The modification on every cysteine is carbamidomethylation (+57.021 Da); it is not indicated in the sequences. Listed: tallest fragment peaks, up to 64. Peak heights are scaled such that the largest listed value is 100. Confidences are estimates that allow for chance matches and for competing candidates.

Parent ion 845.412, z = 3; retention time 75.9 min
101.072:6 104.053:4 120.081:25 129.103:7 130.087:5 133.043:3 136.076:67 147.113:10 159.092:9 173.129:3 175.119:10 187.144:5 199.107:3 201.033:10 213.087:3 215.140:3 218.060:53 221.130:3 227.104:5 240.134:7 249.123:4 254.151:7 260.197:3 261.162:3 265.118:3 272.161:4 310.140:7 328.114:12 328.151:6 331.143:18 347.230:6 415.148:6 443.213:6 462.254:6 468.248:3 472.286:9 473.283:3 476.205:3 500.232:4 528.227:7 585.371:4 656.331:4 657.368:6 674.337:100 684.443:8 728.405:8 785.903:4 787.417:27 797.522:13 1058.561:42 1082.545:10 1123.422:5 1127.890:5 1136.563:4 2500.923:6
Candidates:
  GCIYTFDTAGNYIGTLLPDDSLK (prob. 0.90)
Monoisotopic mass: 2533.2047 Da; Explained intensity: 71%; Bonds covered: 9 of 22; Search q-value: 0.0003; Observed mass: 2533.214 Da; Residues whose order the peaks leave open: G1-C2, Y4-I13, G14-L16, P18-D19
Fragment assignments: 120.08 F immonium | 129.10 y1-H2O+ | 130.09 y1-NH3+ | 133.04 C(cam) immonium | 136.08 Y immonium | 147.11 y1+ | 187.14 int(TL-CO) | 213.09 int(PD) | 215.14 int(TL) | 218.06 b2+ | 221.13 int(TF-CO) | 249.12 int(TF) | 254.15 int(IGT-H2O) | 260.20 y2+ | 265.12 int(YT) | 272.16 int(IGT) | 328.11 int(PDD) | 331.14 b3+ | 347.23 y3+ | 415.15 int(PDDS) | 462.25 y4+ | 528.23 int(PDDSL) | 656.33 y6-H2O+ | 674.34 y6+ | 787.42 y7+ | 1058.56 y10+

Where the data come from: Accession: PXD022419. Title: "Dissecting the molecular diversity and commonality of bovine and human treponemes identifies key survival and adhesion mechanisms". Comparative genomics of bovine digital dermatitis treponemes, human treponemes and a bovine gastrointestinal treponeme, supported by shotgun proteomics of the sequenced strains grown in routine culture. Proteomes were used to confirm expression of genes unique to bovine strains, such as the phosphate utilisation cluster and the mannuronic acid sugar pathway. Enzyme used for proteolysis: trypsin. Acquisition was done on Q Exactive.